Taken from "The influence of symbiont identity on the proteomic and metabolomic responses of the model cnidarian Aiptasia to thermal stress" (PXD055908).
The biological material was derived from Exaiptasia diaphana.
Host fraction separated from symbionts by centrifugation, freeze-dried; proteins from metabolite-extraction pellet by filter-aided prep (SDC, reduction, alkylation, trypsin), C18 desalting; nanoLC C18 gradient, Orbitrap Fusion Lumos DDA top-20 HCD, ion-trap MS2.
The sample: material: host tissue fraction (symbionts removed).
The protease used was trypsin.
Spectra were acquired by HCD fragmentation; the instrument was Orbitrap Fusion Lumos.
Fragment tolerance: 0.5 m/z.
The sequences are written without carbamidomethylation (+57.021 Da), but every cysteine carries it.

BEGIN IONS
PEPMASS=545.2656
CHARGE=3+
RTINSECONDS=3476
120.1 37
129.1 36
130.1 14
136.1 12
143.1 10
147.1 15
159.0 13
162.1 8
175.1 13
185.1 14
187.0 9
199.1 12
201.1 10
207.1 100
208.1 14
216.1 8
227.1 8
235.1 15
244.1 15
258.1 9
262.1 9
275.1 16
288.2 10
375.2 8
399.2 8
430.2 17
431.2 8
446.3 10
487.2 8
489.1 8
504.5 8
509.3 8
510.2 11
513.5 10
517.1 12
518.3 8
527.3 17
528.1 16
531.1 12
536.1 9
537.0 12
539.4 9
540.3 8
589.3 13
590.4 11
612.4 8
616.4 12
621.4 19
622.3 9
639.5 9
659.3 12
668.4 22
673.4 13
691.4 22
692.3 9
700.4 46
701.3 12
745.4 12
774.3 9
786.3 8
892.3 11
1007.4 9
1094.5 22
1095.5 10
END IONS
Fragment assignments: y1+ at 147.1, y2+ at 275.1, y4+ at 487.2, y5+ at 616.4, y6+ at 745.4, y8+ at 1007.4, y8++ at 504.5, y9+ at 1094.5, y10++ at 621.4, y12++ at 700.4, y13++ at 774.3, b2+ at 235.1, y1-H2O+ at 129.1, y2-NH3+ at 258.1, b4-H2O+ at 375.2, a2+ at 207.1, Imm-F at 120.1, y9+ 13C at 1095.5
Call: SFGTM[Oxidation]SDFEELVKK (confidence 99%)
PTMs: oxidation on M5 | Calculated mass: 1632.7705 Da | Matched intensity: 43% | Backbone bonds with an ion: 10 of 13 | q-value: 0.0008 | Taxon: Exaiptasia diaphana | Measured neutral mass: 1632.775 Da